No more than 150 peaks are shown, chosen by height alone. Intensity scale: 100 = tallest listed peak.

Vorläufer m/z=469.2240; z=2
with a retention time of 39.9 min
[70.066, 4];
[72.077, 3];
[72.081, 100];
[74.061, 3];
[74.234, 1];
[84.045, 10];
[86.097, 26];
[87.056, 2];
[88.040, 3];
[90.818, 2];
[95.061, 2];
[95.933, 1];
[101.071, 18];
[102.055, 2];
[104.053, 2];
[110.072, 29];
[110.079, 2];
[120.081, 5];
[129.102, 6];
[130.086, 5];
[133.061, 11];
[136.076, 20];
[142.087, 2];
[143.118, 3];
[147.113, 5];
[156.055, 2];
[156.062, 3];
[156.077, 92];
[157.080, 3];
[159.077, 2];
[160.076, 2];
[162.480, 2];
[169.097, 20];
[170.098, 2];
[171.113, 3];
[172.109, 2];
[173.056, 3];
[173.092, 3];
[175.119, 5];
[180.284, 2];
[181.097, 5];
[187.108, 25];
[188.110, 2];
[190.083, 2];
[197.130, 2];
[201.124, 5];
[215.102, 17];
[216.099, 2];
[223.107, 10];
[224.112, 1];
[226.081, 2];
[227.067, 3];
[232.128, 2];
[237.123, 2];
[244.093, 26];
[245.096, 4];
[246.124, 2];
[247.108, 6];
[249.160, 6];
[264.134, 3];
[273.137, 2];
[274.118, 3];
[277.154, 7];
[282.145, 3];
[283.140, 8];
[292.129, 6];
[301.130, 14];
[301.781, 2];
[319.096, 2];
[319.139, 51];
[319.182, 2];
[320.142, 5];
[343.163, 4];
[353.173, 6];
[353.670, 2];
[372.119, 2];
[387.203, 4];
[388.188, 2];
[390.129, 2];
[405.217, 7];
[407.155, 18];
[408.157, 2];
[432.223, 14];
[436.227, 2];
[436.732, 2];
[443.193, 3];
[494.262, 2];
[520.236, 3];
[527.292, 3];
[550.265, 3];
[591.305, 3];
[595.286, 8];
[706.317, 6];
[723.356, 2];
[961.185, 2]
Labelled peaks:
immonium V	72.081
immonium Q-NH3	84.045
immonium L/I	86.097
immonium D	88.040
immonium Q	101.071
immonium H	110.072
immonium Y	136.076
y1	156.077
y1 isotope	157.080
a2	187.108
a2 isotope	188.110
b2	215.102
int. DQ-CO	216.099
int. DQ	244.093
int. DQ isotope	245.096
int. YL-CO	249.160
int. QY-CO	264.134
int. YL	277.154
int. QY	292.129
y2-H2O	301.130
y2	319.139
y2 isotope	320.142
b3	343.163
int. DQY	407.155
int. DQY isotope	408.157
y3	432.223
int. DQYL	520.236
y4	595.286
y5-NH3	706.317
Peptide call: VDQYLYH 95%
Calculated monoisotopic mass: 936.4341 Da
Precursor mass error: -0.7 ppm
Explained intensity: 70%
Bonds covered: 5 of 6
Termini: one end was not made by the enzyme
Stretches of unproven order: V1-D2

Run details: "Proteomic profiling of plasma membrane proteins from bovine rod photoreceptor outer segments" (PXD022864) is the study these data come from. The study covers Bos taurus and Mus musculus. Experimental condition: material: retina serial section; section number: 4. Digestion protease: trypsin. The peptide ions were fragmented by HCD; the mass spectrometer was Q Exactive HF.